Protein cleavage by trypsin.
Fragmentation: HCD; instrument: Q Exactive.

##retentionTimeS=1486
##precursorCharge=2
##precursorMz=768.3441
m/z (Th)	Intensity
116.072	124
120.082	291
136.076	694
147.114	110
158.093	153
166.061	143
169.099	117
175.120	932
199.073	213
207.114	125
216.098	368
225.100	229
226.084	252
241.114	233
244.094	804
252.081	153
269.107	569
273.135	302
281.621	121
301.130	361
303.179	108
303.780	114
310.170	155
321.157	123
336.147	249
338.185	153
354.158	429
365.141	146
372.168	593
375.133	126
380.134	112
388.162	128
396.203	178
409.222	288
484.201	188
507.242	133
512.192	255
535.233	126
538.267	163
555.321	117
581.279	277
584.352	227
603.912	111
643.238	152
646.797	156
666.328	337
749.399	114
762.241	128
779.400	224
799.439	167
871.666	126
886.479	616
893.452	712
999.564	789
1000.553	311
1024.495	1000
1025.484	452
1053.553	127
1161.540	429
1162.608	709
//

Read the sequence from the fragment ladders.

The precursor appears at m/z 768.3441 with charge 2+; its neutral mass is 1534.674 Da.

y ions read from the C-terminal end; the starting point is water plus a proton (19.018):
y1 175.120: +156.102 = R
y2 338.185: +163.065 = Y
y3 409.222: +71.037 = A
y4 538.267: +129.045 = E
y5 666.328: +128.061 = Q
y6 779.400: +113.072 = L/I
y7 893.452: +114.052 = N
y8 1024.495: +131.043 = M
y9 1161.540: +137.045 = H
The gap from the last y ion to the whole peptide (MH+) is 374.14, which corresponds to a gap (residues unknown)

The b ions, taken from the N-terminus, build up from a proton (1.007):
b2 244.094: +243.087 = a gap consistent with D + Q, or E + N, or G + W
b3 375.133: +131.039 = M
b4 512.192: +137.059 = H
b5 643.238: +131.046 = M

Sequence with mass gaps: <gap 243.087>MHMNLQEAYR. Leu and Ile weigh the same, so both are written L.

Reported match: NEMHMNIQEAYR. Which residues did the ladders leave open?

The gap of 243.087 is NE, calculated 243.086.
The whole peptide comes to 1534.666 Da, against 1534.674 measured.

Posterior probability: 99%
Marked peaks:
m/z 175.120: y1
m/z 338.185: y2
m/z 409.222: y3
m/z 538.267: y4
m/z 666.328: y5
m/z 779.400: y6
m/z 893.452: y7
m/z 1024.495: y8
m/z 1161.540: y9
m/z 581.279: y9^2+
m/z 646.797: y10^2+
m/z 244.094: b2
m/z 375.133: b3
m/z 512.192: b4
m/z 643.238: b5
m/z 158.093: y1-17
m/z 321.157: y2-17
m/z 226.084: b2-18
m/z 216.098: a2
m/z 484.201: a4
m/z 241.114: internal-MH-28
m/z 269.107: internal-MH
m/z 136.076: immonium Y